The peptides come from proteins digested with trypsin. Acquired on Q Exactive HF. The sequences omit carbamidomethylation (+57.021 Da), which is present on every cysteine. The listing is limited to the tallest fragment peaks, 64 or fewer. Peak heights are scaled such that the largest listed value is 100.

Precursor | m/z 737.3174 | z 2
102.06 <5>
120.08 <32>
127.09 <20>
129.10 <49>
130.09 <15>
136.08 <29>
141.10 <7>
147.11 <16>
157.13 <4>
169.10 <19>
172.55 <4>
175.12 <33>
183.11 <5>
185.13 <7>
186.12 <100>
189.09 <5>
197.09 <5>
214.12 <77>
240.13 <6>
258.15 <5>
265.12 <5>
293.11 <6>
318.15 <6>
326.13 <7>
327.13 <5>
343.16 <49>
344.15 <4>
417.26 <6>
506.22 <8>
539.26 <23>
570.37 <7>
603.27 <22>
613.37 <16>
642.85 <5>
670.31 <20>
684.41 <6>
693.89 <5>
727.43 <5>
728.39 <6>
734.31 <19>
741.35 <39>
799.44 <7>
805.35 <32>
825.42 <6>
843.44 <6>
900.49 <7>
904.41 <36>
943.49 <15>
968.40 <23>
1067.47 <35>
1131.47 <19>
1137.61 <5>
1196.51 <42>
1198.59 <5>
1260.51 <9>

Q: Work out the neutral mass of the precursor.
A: By the relation M = (m/z − 1.00728) × 2, M is 1472.620 Da.

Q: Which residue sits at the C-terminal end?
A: R, arginine.

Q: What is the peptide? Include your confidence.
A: NVEYYAMGHM[+15.9949]SR 95%

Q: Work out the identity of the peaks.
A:
102.06 imm(E)
136.08 imm(Y)
175.12 y1
186.12 a2
197.09 b2-NH3
214.12 b2
265.12 internal EY-CO
293.11 internal EY
326.13 b3-NH3
327.13 internal YY
343.16 b3
506.22 b4
539.26 y5-CH4SO
603.27 y5
670.31 y6-CH4SO
734.31 y6
741.35 y7-CH4SO
805.35 y7
904.41 y8-CH4SO
968.40 y8
1067.47 y9-CH4SO
1131.47 y9
1196.51 y10-CH4SO
1260.51 y10

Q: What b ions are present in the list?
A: b2, b3 and b4.

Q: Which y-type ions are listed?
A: y1, y5, y6, y7, y8, y9 and y10.